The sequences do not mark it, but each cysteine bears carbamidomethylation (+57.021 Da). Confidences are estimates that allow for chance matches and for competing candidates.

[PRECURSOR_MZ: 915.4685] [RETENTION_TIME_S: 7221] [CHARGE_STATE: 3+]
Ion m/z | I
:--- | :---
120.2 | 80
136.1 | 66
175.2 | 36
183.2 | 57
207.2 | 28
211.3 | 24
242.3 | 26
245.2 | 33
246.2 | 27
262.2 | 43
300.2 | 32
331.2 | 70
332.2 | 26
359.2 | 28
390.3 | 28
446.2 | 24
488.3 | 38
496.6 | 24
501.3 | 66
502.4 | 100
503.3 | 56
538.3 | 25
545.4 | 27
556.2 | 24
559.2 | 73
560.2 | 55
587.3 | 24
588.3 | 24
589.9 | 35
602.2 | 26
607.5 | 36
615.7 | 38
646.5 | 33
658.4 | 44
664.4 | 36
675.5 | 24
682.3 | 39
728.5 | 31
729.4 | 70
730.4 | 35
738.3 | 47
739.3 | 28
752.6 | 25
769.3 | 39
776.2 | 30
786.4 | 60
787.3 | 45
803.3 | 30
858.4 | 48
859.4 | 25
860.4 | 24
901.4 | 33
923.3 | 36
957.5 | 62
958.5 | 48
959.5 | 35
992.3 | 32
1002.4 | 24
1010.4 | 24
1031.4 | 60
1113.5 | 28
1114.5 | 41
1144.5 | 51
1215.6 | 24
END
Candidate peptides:
  FSPGYMAM[Oxidation]AHQLPIAGVVEAVIDGVR (65%)
  FSPGYM[Oxidation]AMAHQLPIAGVVEAVIDGVR (35%)
Localization is not certain.
Measured neutral mass: 2743.384 Da
Fragment annotation, assuming the first: 175.2 = y1; 331.2 = y3; 446.2 = y4; 559.2 = y5; 658.4 = y6; 729.4 = y7; 858.4 = y8; 957.5 = y9; 1113.5 = y11; 664.4 = y19^3; 1031.4 = y20^2; 786.4 = y22^3; 901.4 = b8; 120.2 = F immonium; 136.1 = Y immonium; 730.4 = y7+i; 859.4 = y8+i; 958.5 = y9+i

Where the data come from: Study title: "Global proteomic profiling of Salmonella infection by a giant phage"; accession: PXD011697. Species of origin: Salmonella phage SPN3US. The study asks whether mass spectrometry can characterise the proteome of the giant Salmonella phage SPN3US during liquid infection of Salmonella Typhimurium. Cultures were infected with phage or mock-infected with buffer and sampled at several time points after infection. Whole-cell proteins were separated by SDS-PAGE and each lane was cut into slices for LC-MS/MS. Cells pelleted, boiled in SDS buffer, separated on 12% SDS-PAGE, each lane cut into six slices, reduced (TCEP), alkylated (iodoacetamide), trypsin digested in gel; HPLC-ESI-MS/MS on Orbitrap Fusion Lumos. Recorded for this sample: material: cells; medium: M9CA medium with glucose. The digest was prepared with trypsin. The spectra were recorded on Orbitrap Fusion Lumos. Fragment tolerance: 0.5 m/z.